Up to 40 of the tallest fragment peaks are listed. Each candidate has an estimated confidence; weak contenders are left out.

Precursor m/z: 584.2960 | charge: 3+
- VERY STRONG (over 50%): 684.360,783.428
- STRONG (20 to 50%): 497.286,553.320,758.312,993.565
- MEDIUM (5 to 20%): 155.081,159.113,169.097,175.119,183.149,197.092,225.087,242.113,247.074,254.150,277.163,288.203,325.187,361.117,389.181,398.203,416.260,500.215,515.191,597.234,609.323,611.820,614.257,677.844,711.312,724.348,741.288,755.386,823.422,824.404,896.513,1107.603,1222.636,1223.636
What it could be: {"[Carbamidomethyl]-SPGVMDNPLVMHQLR": 0.55}
Neutral mass: 1749.866 Da
Fragment assignments: 155.081 = internal PG, 175.119 = y1, 242.113 = b2, 247.074 = internal MD, 254.150 = internal PGV, 277.163 = y4^2, 288.203 = y2, 325.187 = internal NPL, 361.117 = internal MDN, 398.203 = b4, 416.260 = y3, 497.286 = y8^2, 500.215 = internal PGVMD, 553.320 = y4, 611.820 = y10^2, 614.257 = internal PGVMDN, 684.360 = y5, 741.288 = b7-17, 755.386 = y13^2, 758.312 = b7, 783.428 = y6, 896.513 = y7, 993.565 = y8, 1107.603 = y9, 1222.636 = y10, 1223.636 = y10+i

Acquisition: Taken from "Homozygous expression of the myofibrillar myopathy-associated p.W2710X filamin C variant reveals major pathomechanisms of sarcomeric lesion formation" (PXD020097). Sample origin: Mus musculus. Sample conditions: material: soleus muscle fiber sarcoplasm, laser-microdissected; extract: tryptic digest. The peptides come from proteins digested with trypsin. Measured on Q Exactive.